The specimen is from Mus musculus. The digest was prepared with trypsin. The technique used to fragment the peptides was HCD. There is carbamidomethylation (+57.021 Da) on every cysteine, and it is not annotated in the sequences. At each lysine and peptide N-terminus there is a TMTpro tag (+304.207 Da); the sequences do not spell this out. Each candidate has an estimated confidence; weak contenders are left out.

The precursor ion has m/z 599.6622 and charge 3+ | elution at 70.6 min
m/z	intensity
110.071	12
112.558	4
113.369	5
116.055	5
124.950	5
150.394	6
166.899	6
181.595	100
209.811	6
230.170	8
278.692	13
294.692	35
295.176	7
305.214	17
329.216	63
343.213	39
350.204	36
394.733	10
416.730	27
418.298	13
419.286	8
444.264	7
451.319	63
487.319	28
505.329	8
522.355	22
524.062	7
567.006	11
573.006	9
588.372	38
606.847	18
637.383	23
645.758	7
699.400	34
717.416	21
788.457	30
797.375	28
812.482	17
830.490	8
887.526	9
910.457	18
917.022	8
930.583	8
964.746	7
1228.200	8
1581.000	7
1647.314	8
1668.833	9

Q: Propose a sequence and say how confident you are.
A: LS[Phospho]PDIVAEHK (firm, 99%)

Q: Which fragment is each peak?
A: imm H at 110.071, y2^2 at 294.692, cleaved tag at 305.214, y3-H2O^2 at 350.204, y4^2 at 394.733, b1 at 418.298, y5^2 at 444.264, y1 at 451.319, b2-H3PO4 at 487.319, parent-H3PO4^3 at 567.006, y2 at 588.372, y8^2 at 606.847, b4-H3PO4 at 699.400, y3 at 717.416, y4 at 788.457, b4 at 797.375, b5-H3PO4 at 812.482, y5 at 887.526, b5 at 910.457

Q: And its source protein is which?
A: NAD(P)H dehydrogenase [quinone] 1 (Nqo1, Q64669), residues 81 to 90.